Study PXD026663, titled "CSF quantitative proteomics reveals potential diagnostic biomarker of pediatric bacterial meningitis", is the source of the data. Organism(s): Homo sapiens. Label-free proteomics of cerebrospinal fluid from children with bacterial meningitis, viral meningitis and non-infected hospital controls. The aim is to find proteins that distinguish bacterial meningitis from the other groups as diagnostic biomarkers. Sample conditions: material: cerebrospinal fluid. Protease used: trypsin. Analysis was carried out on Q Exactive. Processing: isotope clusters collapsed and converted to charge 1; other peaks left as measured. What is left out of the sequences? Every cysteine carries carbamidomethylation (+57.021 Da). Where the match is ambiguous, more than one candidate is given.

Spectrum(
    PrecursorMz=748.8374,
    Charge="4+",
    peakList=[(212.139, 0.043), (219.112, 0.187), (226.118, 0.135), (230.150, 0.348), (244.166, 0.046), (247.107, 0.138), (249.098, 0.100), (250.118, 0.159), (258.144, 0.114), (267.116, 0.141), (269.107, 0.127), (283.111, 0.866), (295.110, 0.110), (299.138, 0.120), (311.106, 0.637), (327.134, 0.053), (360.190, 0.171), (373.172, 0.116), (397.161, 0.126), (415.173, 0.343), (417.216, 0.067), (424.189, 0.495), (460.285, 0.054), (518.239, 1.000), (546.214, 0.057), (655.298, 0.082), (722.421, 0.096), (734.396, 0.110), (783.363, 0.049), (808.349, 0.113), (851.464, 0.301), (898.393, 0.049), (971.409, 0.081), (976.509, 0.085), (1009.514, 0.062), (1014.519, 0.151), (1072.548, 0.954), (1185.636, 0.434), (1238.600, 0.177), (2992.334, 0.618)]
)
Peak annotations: {"y4": 518.239, "y5 +H": 655.298, "y6 +Q": 783.363, "y7 +D": 898.393, "b3 +NYH": 415.173, "b4 +M": 546.214, "b6 +YV": 808.349, "b7 +Y": 971.409, "b3-H2O": 397.161, "a2": 250.118, "precursor": 2992.334, "int(VYP)": 360.190}
Best candidate: NYHMYVYPVHWQFSELDQHPMDR
Confidence: high, 90%
Elemental formula: C137H186N36O37S2
Share of listed intensity explained: 31%
Cleavages seen: 8 of 22
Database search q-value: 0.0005
Protein: SPARC-like protein 1 (SPARCL1, Q14515)
Order not shown by the fragments: N1-H3, Y5-V6, P8-L16, P20-R23